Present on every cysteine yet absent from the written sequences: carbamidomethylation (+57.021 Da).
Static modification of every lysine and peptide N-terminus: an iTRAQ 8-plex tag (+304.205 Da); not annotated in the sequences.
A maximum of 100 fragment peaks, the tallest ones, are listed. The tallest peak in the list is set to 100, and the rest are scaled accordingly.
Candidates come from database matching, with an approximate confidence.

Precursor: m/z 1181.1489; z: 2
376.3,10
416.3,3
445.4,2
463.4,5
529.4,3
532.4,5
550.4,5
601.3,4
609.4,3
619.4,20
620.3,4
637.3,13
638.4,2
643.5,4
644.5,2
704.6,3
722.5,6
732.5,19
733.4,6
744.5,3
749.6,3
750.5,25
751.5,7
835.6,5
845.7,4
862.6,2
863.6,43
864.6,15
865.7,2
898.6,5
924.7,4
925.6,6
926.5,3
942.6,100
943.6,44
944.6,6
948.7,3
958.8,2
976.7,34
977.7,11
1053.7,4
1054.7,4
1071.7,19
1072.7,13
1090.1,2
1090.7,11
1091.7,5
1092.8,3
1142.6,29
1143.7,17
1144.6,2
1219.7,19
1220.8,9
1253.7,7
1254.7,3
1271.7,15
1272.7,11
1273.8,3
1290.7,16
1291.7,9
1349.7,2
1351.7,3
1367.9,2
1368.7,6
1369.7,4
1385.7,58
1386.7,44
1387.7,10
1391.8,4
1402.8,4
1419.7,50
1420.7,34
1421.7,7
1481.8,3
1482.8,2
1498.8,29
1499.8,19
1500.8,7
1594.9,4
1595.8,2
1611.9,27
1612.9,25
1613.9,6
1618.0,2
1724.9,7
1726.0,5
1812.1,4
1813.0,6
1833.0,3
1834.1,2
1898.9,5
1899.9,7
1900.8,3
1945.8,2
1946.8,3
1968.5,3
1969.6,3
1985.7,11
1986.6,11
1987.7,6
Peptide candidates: {"ASSSILINEAEPTTNIQIR": "secure, 99%"}
Elemental formula: C94[13C]7H173N28[15N]O35
Precursor mass error: -0.9 ppm
Intensity explained: 83%
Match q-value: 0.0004
Order not shown by the fragments: P12-T13, Q17-R19
Peak identities: 376.3 -> b1, 416.3 -> y3, 445.4 -> b2-H2O, 463.4 -> b2, 529.4 -> y4, 532.4 -> b3-H2O, 550.4 -> b3, 609.4 -> a4, 619.4 -> b4-H2O, 637.3 -> b4, 638.4 -> b4 isotope, 643.5 -> y5, 722.5 -> a5, 732.5 -> b5-H2O, 744.5 -> y6, 750.5 -> b5, 751.5 -> b5 isotope, 835.6 -> a6, 863.6 -> b6, 864.6 -> b6 isotope, 925.6 -> y8-NH3, 926.5 -> y8-NH3 isotope, 942.6 -> y8, 943.6 -> y8 isotope, 948.7 -> a7, 958.8 -> b7-H2O, 976.7 -> b7, 977.7 -> b7 isotope, 1071.7 -> y9, 1090.7 -> b8, 1091.7 -> b8 isotope, 1142.6 -> y10, 1143.7 -> y10 isotope, 1219.7 -> b9, 1220.8 -> b9 isotope, 1253.7 -> y11-H2O, 1271.7 -> y11, 1272.7 -> y11 isotope, 1290.7 -> b10, 1291.7 -> b10 isotope, 1368.7 -> y12-NH3, 1369.7 -> y12-NH3 isotope, 1385.7 -> y12, 1386.7 -> y12 isotope, 1391.8 -> a11, 1402.8 -> b11-NH3, 1419.7 -> b11, 1420.7 -> b11 isotope, 1481.8 -> y13-NH3, 1482.8 -> y13-NH3 isotope, 1498.8 -> y13, 1594.9 -> y14-NH3, 1595.8 -> y14-NH3 isotope, 1611.9 -> y14, 1612.9 -> y14 isotope, 1618.0 -> b13, 1724.9 -> y15, 1726.0 -> y15 isotope, 1812.1 -> y16, 1813.0 -> y16 isotope, 1833.0 -> b15, 1834.1 -> b15 isotope

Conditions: The sample analysed here came from Rattus rattus. Cleaved with trypsin. The instrument was LTQ Orbitrap Velos, and the fragmentation method was CID. Fragment masses are of low resolution, good to about 0.5 m/z.